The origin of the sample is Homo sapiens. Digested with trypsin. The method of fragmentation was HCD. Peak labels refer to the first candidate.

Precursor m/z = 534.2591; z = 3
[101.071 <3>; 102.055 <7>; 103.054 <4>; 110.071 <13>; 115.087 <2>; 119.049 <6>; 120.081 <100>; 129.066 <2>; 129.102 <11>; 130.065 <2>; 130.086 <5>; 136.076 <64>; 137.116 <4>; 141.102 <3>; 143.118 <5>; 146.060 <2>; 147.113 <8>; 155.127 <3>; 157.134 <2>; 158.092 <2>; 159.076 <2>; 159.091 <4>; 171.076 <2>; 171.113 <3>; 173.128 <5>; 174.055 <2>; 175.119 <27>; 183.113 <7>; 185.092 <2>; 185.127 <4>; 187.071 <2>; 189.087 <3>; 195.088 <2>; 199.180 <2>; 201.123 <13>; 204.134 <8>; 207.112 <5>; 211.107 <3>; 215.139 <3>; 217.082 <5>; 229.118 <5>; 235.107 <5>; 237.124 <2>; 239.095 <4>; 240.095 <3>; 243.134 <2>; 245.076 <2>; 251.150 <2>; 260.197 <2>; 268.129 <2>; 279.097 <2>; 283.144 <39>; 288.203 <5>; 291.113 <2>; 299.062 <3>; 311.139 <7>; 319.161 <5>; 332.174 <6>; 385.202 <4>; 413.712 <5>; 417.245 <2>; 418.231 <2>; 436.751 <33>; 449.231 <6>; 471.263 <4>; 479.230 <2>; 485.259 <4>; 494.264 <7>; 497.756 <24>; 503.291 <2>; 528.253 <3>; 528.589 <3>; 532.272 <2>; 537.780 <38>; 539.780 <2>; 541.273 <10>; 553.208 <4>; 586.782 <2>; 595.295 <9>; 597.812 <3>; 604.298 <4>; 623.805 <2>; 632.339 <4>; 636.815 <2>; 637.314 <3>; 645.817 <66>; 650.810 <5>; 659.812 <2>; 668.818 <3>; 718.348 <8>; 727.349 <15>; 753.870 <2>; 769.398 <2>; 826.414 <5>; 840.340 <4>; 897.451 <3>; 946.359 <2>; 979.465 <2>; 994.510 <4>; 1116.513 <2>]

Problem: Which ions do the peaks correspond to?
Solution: 175.119 = y1; 417.245 = y3; 436.751 = y7++; 494.264 = y8++; 537.780 = y9++; 595.295 = y10++; 645.817 = y11++; 727.349 = y12++; 311.139 = b2; 158.092 = y1-NH3; 485.259 = y8-H2O++; 586.782 = y10-NH3++; 636.815 = y11-H2O++; 718.348 = y12-H2O++; 283.144 = a2; 528.253 = prec-H2O+++; 189.087 = internal TD-CO; 215.139 = internal EI-CO; 217.082 = internal TD; 243.134 = internal EI; 102.055 = imm E; 120.081 = imm F; 136.076 = imm Y; 528.589 = prec-H2O+++ 13C

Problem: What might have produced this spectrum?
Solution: {"FYTDSN(deam)GREILER": "near certain, 99%"}

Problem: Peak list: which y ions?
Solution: y1, y3, y7, y8, y9, y10, y11 and y12.

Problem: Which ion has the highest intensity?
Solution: The ion imm F gives the peak at m/z 120.081; it corresponds to the immonium ion of phenylalanine.

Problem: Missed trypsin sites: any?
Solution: 1 missed, following R8.

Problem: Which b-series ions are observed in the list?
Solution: b2.